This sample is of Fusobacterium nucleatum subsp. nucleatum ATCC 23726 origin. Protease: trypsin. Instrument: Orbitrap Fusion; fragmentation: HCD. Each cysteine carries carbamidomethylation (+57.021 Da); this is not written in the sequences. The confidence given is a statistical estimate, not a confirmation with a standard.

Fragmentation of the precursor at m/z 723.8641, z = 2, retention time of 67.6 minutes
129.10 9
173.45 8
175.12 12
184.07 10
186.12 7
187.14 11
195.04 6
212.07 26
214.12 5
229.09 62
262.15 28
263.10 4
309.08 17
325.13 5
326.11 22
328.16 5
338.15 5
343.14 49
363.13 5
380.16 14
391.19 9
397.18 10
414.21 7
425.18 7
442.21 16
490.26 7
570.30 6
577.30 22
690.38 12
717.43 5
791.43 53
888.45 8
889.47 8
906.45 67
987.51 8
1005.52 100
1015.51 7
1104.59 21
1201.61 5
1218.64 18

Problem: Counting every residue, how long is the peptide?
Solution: Residue count: 13.

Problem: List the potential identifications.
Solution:
  NNNVVDTLSVESR	confident, 99%

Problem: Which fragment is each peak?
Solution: 175.12 y1, 186.12 internal NV-CO, 212.07 b2-NH3, 214.12 internal NV, 229.09 b2, 262.15 y2, 325.13 b3-H2O, 326.11 b3-NH3, 328.16 internal NNV, 343.14 b3, 391.19 y3, 414.21 a4, 425.18 b4-NH3, 442.21 b4, 490.26 y4, 577.30 y5, 690.38 y6, 791.43 y7, 888.45 y8-H2O, 906.45 y8, 987.51 y9-H2O, 1005.52 y9, 1104.59 y10, 1201.61 y11-NH3, 1218.64 y11

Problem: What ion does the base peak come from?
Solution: The signal at m/z 1005.52 is annotated y9: the last 9 residues (VDTLSVESR), charge 1+.